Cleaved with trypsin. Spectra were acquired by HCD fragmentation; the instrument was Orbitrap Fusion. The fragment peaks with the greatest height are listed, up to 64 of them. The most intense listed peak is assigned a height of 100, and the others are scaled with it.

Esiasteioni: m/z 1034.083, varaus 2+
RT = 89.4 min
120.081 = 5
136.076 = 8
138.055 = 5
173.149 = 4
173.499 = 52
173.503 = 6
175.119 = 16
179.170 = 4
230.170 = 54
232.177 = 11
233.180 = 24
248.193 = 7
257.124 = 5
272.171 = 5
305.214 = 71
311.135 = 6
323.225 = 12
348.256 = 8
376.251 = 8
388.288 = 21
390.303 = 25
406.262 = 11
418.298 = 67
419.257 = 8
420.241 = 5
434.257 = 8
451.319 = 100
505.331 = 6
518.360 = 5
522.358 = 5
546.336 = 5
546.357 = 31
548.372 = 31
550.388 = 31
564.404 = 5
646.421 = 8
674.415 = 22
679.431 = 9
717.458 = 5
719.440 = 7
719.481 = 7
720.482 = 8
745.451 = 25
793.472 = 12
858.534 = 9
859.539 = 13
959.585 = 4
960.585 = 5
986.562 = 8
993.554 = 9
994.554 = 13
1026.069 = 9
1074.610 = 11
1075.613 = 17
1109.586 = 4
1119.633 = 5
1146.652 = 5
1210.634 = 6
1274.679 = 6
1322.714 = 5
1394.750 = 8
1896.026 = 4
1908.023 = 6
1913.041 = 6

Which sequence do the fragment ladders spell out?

The precursor ion at m/z 1034.083 carries charge 2+, so its neutral mass is 2066.151 Da.

y series read C-terminus first; origin at water plus a proton (19.018):
y1 451.319: +432.301 = K(+304.21)
y2 550.388: +99.069 = V
y3 679.431: +129.043 = E
y4 793.472: +114.041 = N
y6 993.554: +200.082 = a gap consistent with A + E
y(n) 1322.714: +329.160 = a stretch of undetermined residues
Delta mass, final y ion to intact peptide (MH+): 744.44 = a stretch of undetermined residues

The b series goes from the N-terminus, and its starting value is a proton (1.007):
b1 418.298: +417.291 = L/I with the terminal +304.21
b2 546.357: +128.059 = Q
b3 674.415: +128.058 = Q
b4 745.451: +71.036 = A
b5 858.534: +113.083 = L/I
b6 959.585: +101.051 = T
b7 1074.610: +115.025 = D
b9 1274.679: +200.069 = a gap consistent with A + E

Putting the steps together: [TMTpro]-LQQALTD[gap 200.069]NEVK[TMTpro]. This is not a full sequence. L is written for L/I.

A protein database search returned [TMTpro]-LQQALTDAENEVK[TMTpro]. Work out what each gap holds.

200.069 Da is AE, whose residues add up to 200.080.
Total: 2066.150 Da calculated, 2066.151 Da from the precursor.

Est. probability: 99%
Matched peaks: 451.32 -> y1 | 305.21 -> tag ion | 418.30 -> b1 | 546.36 -> b2 | 550.39 -> y2 | 745.45 -> b4 | 390.30 -> a1 | 674.42 -> b3 | 793.47 -> y4 | 1074.61 -> b7 | 858.53 -> b5 | 993.55 -> y6 | 679.43 -> y3 | 646.42 -> a3 | 1274.68 -> b9 | 1322.71 -> y9 | 518.36 -> a2 | 717.46 -> a4 | 257.12 -> internal-QQ | 960.59 -> b6 13C | 959.59 -> b6